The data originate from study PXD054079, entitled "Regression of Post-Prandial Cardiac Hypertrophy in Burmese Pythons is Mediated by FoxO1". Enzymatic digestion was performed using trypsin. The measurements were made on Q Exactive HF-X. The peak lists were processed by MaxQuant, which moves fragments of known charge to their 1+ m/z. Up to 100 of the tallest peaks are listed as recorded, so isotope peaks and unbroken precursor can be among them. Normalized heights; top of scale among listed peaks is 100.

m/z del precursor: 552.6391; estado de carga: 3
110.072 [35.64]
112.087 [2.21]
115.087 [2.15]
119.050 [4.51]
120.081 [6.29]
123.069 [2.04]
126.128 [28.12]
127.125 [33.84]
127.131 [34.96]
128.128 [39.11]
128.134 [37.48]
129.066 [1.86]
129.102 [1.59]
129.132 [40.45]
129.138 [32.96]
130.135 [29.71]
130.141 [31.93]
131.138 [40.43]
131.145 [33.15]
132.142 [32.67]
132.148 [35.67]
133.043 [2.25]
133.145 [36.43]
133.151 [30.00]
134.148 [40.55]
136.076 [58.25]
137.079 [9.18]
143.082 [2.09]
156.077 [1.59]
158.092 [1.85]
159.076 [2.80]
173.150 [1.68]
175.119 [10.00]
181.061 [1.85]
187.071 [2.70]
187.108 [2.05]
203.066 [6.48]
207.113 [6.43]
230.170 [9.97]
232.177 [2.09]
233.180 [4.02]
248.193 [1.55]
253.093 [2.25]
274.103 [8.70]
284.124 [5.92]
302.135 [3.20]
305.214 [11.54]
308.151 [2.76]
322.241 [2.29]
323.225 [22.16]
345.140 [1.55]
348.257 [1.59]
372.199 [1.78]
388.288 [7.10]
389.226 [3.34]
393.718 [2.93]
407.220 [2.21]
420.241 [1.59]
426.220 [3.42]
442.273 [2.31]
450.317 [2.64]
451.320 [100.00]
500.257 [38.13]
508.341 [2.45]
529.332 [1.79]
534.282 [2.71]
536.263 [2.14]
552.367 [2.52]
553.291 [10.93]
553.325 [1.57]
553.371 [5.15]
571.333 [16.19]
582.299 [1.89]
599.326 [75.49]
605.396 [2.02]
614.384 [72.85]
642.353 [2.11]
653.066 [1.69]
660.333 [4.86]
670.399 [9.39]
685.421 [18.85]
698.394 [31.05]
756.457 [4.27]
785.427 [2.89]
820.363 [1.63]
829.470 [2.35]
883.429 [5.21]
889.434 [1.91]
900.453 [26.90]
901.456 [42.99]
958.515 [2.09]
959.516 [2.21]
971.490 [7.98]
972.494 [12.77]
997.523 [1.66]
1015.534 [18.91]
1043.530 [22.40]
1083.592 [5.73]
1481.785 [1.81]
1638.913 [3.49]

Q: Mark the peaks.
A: 112.087 -> immonium R-NH3, 115.087 -> int(AA-CO), 126.128 -> reporter, 127.125 -> reporter, 127.131 -> reporter, 128.128 -> reporter, 128.134 -> reporter, 129.132 -> reporter, 129.138 -> reporter, 130.135 -> reporter, 130.141 -> reporter, 131.138 -> reporter, 131.145 -> reporter, 132.142 -> reporter, 132.148 -> reporter, 133.145 -> reporter, 133.151 -> reporter, 134.148 -> reporter, 136.076 -> immonium Y, 137.079 -> immonium Y iso1, 143.082 -> int(AA), 159.076 -> int(DA-CO), 187.071 -> int(DA), 187.108 -> int(VS), 203.066 -> int(SD), 274.103 -> int(SDA), 284.124 -> int(VSD-H2O), 302.135 -> int(VSD), 305.214 -> cleaved tag, 345.140 -> int(SDAA), 372.199 -> b3, 451.320 -> y1, 500.257 -> b4, 571.333 -> a5, 582.299 -> b5-NH3, 599.326 -> b5, 614.384 -> y2, 670.399 -> a6, 685.421 -> y3, 698.394 -> b6, 756.457 -> y4, 785.427 -> b7, 883.429 -> b8-NH3, 900.453 -> b8, 958.515 -> y6, 959.516 -> y6 iso1, 971.490 -> b9, 1481.785 -> y11-H2O

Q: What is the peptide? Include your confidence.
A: RNTQVVSDAAYK[+304.2071]
Estimated probability: 99%
Could also be: none close

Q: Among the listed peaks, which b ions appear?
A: b3, b4, b5, b6, b7, b8 and b9.